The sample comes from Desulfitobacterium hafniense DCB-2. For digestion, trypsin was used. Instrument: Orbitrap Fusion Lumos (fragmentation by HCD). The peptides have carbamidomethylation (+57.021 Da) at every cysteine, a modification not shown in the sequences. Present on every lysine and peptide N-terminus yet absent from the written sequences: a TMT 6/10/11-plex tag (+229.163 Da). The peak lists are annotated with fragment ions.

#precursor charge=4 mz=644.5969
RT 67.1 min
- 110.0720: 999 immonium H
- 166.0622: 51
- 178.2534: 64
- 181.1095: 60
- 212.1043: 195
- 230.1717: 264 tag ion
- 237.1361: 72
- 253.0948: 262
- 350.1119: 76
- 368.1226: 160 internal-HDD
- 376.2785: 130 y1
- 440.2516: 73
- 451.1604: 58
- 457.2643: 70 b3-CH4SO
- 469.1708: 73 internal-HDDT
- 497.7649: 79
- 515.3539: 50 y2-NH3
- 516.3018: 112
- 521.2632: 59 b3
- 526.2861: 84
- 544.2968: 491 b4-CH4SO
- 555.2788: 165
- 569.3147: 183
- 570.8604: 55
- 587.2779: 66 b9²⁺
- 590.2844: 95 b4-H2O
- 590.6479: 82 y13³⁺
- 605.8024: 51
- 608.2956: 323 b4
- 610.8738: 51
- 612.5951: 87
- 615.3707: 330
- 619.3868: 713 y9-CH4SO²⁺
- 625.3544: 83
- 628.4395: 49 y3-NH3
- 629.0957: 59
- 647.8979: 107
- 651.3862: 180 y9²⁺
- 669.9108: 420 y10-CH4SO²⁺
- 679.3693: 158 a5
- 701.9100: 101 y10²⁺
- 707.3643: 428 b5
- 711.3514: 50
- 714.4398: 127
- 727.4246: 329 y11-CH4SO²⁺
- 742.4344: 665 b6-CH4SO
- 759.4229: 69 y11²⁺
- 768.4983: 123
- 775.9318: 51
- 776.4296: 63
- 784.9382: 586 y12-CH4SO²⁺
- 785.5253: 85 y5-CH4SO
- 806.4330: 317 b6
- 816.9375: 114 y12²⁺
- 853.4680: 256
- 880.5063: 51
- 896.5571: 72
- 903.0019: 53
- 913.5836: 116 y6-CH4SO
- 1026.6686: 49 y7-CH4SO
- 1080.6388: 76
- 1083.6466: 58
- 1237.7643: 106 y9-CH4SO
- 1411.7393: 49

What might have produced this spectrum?
M(ox)GSSVVHDDTPNIQGM(ox)IRK
Probability: 99%